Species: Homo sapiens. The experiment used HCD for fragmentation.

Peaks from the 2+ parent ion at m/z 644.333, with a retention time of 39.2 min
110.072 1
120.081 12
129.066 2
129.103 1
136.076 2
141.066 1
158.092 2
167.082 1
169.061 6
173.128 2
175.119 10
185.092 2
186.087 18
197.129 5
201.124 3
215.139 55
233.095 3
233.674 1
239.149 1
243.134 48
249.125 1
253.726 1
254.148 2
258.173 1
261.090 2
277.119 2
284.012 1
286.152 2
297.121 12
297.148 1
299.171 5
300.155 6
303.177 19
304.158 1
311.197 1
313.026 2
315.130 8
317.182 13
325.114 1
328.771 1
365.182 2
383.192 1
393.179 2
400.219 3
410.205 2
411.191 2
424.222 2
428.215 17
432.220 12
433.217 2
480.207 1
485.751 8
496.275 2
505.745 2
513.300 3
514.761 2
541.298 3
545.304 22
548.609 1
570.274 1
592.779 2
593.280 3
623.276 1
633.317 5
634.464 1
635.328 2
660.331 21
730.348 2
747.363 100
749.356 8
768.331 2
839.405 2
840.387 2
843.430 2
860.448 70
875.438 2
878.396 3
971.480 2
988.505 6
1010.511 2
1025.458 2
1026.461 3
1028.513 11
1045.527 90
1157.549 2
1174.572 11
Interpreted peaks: {"175.119": "y1 +R", "303.177": "y2 +Q", "432.220": "y3 +E", "545.304": "y4 +L", "660.331": "y5 +D", "747.363": "y6 +S", "860.448": "y7 +L", "988.505": "y8 +Q", "1045.527": "y9 +G", "1174.572": "y10 +E", "243.134": "b2 +LE", "300.155": "b3 +G", "428.215": "b4 +Q", "541.298": "b5 +L", "158.092": "y1-NH3", "286.152": "y2-NH3", "365.182": "y6-H2O^2", "971.480": "y8-NH3", "485.751": "y8-H2O^2", "1157.549": "y10-NH3", "410.205": "b4-H2O", "411.191": "b4-NH3", "215.139": "a2", "400.219": "a4", "513.300": "a5", "635.328": "parent-H2O^2", "173.128": "int. LS-CO", "186.087": "int. GQ", "201.124": "int. LS", "297.121": "int. EGQ-H2O", "299.171": "int. GQL", "315.130": "int. EGQ"}
Proposed sequence: LEGQLSDLEQR
Confidence in the match: 99%
Formula: C53H90N16O21; Calculated mass: 1286.6466 Da; Precursor neutral mass: 1286.651 Da